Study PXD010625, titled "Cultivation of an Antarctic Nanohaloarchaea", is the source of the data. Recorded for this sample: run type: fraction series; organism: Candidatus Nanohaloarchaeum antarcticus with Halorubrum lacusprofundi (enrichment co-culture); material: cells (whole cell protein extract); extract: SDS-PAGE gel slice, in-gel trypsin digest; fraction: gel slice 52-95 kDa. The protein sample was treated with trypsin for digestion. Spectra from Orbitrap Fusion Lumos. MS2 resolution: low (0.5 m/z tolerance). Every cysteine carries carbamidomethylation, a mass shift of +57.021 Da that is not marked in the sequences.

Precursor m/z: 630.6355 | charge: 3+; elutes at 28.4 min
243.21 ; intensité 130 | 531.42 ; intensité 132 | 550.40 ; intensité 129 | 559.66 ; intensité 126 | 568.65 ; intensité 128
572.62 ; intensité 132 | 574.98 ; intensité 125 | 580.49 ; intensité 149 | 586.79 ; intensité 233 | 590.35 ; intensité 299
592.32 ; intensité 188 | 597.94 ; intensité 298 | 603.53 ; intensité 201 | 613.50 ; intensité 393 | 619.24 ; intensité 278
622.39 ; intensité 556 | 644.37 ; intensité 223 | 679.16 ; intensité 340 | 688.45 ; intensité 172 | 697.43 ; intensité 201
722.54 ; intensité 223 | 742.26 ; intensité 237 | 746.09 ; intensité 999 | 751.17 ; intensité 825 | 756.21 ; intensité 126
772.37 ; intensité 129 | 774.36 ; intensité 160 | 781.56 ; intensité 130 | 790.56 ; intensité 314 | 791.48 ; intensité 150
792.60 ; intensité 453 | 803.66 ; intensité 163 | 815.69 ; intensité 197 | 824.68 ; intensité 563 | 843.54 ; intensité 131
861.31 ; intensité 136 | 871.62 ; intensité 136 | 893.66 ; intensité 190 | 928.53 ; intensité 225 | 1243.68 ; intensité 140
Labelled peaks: y4 = 531.42; y5 +L = 644.37; y7 +HF = 928.53; y11 = 1243.68; y11^2 = 622.39; y12^2 +L = 679.16; y13^2 +S = 722.54; y14^2 +G = 751.17; y15^2 +M[Oxidation] = 824.68; b2 +NQ = 243.21; y11-H2O^2 = 613.50; a6 = 619.24; b11^2 or y9^2 = 550.40; y6-NH3 or b8-NH3 = 774.36
First choice: NQM[Oxidation]GSLGSGNHFLEVQR
Match confidence: firm
Elemental formula: C78H124N26O27S; Explained intensity: 43%; Bond coverage: 8 of 16; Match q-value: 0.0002; Neutral mass: 1888.885 Da; Order not fixed by the main ion series: N1-Q2, G7-N10, H11-F12, E14-R17